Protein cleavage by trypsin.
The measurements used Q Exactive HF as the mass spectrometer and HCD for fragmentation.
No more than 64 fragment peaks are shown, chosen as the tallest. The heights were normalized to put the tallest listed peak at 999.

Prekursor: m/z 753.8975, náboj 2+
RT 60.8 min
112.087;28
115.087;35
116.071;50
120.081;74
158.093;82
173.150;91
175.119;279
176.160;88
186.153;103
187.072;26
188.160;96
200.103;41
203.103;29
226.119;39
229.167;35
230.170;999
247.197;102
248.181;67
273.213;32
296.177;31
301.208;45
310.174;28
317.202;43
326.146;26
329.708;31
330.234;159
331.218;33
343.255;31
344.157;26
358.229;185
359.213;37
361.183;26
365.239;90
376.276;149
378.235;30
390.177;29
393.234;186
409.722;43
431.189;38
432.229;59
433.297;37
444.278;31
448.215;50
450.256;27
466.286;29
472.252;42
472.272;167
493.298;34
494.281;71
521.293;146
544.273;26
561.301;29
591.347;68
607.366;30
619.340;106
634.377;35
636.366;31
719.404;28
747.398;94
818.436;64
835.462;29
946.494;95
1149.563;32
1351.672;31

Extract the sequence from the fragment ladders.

Given a precursor m/z of 753.8975 and a charge of 2+, the neutral mass equals 1505.780 Da.

y ions: C-terminus first, starting mass water plus a proton (19.018):
y1 175.119: +156.101 = R
y? 361.183: +186.064 = maybe W, or A + D, or E + G; order not shown
y? 448.215: +87.032 = S
y? 561.301: +113.086 = L/I
y? 1149.563: +588.262 = unidentified residues
Gap from the last y ion to MH+: 357.22 = Q with the terminal +229.16

The b series is read from the N-terminus and starts from a proton (1.007):
b1 358.229: +357.222 = Q with the terminal +229.16
b2 472.272: +114.043 = N
b3 619.340: +147.068 = F
b4 747.398: +128.058 = Q
b5 818.436: +71.038 = A
b6 946.494: +128.058 = Q

That gives (+229.16)-QNFQAQLS{186.064}R; these steps do not settle the rest. Mass does not tell L from I, so L stands for either.

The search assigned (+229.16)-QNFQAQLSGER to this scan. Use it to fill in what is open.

The gap of 186.064 is GE, calculated 186.064.
Whole peptide: calculated 1505.779 Da, measured 1505.780.

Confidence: 0.99
Assigned peaks:
mz,ion
175.119,y1
361.183,y3
448.215,y4
561.301,y5
1149.563,y10
358.229,b1
472.272,b2
619.340,b3
747.398,b4
818.436,b5
946.494,b6
158.093,y1-NH3
344.157,y3-NH3
431.189,y4-NH3
544.273,y5-NH3
330.234,a1
444.278,a2
591.347,a3
719.404,a4
390.177,int. NFQ
112.087,imm(R-NH3)
120.081,imm(F)
230.170,cleaved tag